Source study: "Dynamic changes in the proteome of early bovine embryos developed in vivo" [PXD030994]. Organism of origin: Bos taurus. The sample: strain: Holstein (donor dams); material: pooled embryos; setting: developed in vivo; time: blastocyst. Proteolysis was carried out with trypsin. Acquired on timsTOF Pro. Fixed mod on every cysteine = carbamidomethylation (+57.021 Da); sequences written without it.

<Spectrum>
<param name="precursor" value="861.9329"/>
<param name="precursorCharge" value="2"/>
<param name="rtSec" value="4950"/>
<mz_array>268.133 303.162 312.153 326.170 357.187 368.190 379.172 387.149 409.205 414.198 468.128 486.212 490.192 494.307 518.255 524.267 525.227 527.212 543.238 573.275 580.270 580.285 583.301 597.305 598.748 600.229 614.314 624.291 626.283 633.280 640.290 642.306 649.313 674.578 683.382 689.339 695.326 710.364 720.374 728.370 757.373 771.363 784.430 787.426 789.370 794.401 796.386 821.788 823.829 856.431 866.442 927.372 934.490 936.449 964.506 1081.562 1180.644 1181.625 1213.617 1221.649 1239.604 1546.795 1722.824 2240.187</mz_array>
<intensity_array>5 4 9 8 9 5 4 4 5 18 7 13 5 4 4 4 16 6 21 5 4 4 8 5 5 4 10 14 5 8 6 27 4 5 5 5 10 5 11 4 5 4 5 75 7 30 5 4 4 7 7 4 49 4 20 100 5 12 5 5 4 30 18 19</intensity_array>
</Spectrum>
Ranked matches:
1) EGVQEVFFPSDLSLR, 0.90
PTMs: none
Formula: C78H119N19O25
Matched intensity: 49%
Bond coverage: 5 of 14
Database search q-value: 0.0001
Organism: Bos taurus
Precursor neutral mass: 1721.851 Da
Marked peaks: 1081.562 -> y9 | 787.426 -> y7 | 934.490 -> y8 | 642.306 -> b6 | 543.238 -> b5 | 414.198 -> b4 | 525.227 -> b5-H2O | 624.291 -> b6-H2O | 614.314 -> a6 | 789.370 -> b7 | 1180.644 -> y10 | 710.364 -> y12-H2O²⁺ | 268.133 -> b3-H2O | 771.363 -> b7-H2O | 936.449 -> b8
Looks chimeric with: SSPDLTGVVAVYEDLR (2+, m/z 860.94): 387.149 -> b4 | 757.373 -> b8 | 794.401 -> y6 | 856.431 -> b9 | 964.506 -> y8 | 1221.649 -> y11 | 1546.795 -> y14